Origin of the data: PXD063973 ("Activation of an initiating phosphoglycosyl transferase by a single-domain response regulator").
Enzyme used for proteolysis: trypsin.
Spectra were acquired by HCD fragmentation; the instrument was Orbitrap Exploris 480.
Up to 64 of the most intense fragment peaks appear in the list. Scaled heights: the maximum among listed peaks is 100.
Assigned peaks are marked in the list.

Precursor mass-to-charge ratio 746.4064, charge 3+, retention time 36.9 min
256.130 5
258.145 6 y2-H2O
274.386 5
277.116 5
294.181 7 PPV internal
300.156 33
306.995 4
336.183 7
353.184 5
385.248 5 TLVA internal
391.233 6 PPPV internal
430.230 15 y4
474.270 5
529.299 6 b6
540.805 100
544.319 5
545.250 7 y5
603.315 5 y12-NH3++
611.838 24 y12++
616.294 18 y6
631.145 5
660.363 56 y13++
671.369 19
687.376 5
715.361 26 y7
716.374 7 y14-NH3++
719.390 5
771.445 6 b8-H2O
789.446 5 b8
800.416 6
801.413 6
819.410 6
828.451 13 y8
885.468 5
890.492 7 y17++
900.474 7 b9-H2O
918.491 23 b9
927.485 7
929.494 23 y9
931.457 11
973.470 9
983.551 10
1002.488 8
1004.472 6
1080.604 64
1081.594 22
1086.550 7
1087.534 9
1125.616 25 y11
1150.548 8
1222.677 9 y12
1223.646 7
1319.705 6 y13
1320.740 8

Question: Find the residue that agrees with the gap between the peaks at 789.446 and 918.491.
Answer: The spacing of 129.045 matches glutamate (E), whose residue mass is 129.043.

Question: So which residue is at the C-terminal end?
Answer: That is lysine (K).

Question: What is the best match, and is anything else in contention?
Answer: VGVTTALFEPPPVTLVADGPEK (99%)

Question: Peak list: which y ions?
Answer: y4, y5, y6, y7, y8, y9, y11, y12, y13 and y17.

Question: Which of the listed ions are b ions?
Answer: b6, b8 and b9.

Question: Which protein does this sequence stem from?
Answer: Sigma-54 dependent transcriptional regulator, Fis family (MXAN_3333, Q1D741), residues 85 to 106.